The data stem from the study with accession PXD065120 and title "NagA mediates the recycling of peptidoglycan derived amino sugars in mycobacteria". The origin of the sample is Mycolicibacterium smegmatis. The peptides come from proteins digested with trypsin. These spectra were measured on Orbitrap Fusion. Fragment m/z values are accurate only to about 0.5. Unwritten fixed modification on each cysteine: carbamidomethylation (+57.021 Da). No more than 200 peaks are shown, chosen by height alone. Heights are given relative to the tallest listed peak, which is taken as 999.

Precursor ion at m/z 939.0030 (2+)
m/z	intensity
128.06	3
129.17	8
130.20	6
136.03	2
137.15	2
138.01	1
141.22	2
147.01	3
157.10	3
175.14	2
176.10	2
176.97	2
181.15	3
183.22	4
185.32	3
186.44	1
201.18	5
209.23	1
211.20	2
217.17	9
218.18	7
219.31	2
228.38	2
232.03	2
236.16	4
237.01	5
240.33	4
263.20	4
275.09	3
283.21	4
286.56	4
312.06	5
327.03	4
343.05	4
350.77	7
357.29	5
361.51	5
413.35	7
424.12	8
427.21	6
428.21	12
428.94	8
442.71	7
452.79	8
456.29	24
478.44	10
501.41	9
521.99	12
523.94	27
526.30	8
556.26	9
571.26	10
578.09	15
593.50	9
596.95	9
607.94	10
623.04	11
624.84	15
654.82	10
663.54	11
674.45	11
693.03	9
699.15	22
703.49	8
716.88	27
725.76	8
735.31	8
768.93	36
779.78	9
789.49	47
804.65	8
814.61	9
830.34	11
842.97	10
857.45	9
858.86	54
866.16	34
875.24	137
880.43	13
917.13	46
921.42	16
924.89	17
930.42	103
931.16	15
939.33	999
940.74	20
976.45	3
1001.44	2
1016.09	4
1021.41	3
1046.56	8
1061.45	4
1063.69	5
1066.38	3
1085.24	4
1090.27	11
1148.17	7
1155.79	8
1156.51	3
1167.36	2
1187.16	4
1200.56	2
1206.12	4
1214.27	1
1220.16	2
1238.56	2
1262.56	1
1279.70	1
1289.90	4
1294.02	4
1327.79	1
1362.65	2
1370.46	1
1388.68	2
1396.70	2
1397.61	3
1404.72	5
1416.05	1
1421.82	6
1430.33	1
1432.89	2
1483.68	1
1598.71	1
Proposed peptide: LADRHEAGGRPTTSPIAK
Match confidence: 0.99
Modified residues: none
Formula: C79H133N27O26
Theoretical neutral mass: 1875.9915 Da
Matched intensity: 13%
Bonds covered: 9 of 17
Ion assignments:
y4	428.21
y8	814.61
y12	1155.79
y15²⁺	789.49
b2	185.32
b4	456.29
b5	593.50
b10	1063.69
b16²⁺	830.34
b17²⁺	866.16
y1-H2O	129.17
y2-NH3	201.18
y14-NH3	1404.72
b10-NH3	1046.56
precursor-H2O²⁺	930.42